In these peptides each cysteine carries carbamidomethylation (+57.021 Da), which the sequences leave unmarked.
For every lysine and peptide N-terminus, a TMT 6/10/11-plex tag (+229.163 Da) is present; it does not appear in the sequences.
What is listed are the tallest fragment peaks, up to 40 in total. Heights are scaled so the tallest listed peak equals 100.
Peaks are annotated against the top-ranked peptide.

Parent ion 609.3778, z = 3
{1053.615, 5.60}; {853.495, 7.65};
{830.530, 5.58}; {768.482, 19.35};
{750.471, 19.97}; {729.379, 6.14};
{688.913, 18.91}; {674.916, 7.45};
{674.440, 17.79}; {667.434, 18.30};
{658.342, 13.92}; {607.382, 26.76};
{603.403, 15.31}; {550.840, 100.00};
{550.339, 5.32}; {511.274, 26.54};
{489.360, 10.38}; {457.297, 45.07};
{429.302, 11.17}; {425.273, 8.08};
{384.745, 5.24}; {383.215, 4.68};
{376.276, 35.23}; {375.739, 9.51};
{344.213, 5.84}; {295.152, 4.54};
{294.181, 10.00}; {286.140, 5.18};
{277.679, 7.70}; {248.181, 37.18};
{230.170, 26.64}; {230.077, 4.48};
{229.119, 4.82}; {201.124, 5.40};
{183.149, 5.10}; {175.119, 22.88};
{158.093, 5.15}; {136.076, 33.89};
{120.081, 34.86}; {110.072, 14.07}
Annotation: 376.276 = y1 | 489.360 = y2 | 603.403 = y3 | 674.440 = y4 | 830.530 = y6 | 344.213 = b2 | 457.297 = b3 | 667.434 = b5 | 768.482 = b6 | 1053.615 = b9 | 750.471 = b6-H2O | 429.302 = a3 | 286.140 = internal VEG | 425.273 = internal IPLT | 230.170 = whole tag
Leading candidate: GGIPLTVEGVANIK
Confidence in the match: very strong, 99%
Chemical formula: C77[13C]8H146N18[15N]2O23
Monoisotopic mass: 1825.1079 Da
Mass error: +2.0 ppm
Share of listed intensity explained: 37%
Bond coverage: 10 of 13
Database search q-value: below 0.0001
Protein: Band 7 protein (SEA0027, Q54704)
Protein positions: 91-104
Taxon: Synechococcus elongatus
Measured neutral mass: 1825.112 Da

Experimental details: The sample is from Synechococcus elongatus PCC 7942 = FACHB-805. Proteolysis: trypsin. Acquisition instrument: Q Exactive HF.